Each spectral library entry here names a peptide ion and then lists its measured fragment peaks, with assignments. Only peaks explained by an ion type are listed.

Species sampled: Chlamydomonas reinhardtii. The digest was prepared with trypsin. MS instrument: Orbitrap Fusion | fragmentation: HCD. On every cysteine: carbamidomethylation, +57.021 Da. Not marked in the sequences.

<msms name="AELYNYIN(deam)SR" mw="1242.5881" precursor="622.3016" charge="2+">
<masses>136.08 173.09 175.12 201.09 249.16 250.12 262.15 277.15 278.11 314.17 359.17 377.18 391.20 490.26 522.26 574.25 653.32 767.37 930.43 1043.51</masses>
<heights>0.191 0.363 0.058 0.642 0.212 0.051 1.000 0.059 0.062 0.353 0.055 0.427 0.071 0.335 0.079 0.072 0.293 0.577 0.504 0.294</heights>
<ion>"imm(Y)" "a2+" "y1+" "b2+" "internal LY-CO" "internal YN-CO" "y2+" "internal LY" "internal YN" "b3+" "y3-H2O+" "y3+" "internal LYN" "y4+" "y8++" "b5-NH3+" "y5+" "y6+" "y7+" "y8+"</ion>
</msms>
ID confidence: very strong